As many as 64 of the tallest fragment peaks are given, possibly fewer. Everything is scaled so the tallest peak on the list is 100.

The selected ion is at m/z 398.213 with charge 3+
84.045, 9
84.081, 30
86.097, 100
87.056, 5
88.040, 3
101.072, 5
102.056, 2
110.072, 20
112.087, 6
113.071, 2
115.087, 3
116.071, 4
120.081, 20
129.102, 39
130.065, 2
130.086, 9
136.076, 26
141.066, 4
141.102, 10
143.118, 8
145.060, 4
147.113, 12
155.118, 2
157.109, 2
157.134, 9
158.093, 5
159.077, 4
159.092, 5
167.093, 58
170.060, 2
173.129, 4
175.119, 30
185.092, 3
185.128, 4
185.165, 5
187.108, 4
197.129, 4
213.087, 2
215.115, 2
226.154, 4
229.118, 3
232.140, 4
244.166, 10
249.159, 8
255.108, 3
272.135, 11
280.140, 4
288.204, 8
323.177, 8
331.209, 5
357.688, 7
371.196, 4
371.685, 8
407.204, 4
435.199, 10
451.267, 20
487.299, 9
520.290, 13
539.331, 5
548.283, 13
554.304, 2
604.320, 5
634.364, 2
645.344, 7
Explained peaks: imm(L/I) = 86.097; imm(D) = 88.040; imm(H) = 110.072; imm(R-NH3) = 112.087; imm(Y) = 136.076; y1-H2O = 157.109; y1-NH3 = 158.093; y1 = 175.119; b2-NH3 = 255.108; b2 = 272.135; y2 = 288.204; y4++ = 323.177; b5++ = 371.685; a3 = 407.204; b3 = 435.199; y3 = 451.267; a4 = 520.290; b4 = 548.283; y4 = 645.344
Putative IDs: {"RDYLH(cam)YIR": "90%"}
Molecular formula: C54H81N17O14 | Calculated mass: 1191.6149 Da | Intensity explained: 46% | Protein: Small ribosomal subunit protein uS17 (RPS11, P62280) | Position in protein: 90-97 | Protein's organism: Homo sapiens | Residues whose order the peaks leave open: R1-D2

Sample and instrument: Sample: Homo sapiens. Sample details: strain: HEK293T; material: cells; treatment: paclitaxel (mitotic arrest); time: mitosis; medium: DMEM with 10% fetal bovine serum; extract: anti-FLAG immunoprecipitation, in-gel digest. The peptides come from proteins digested with trypsin. Spectra from Q Exactive HF, fragmentation method HCD.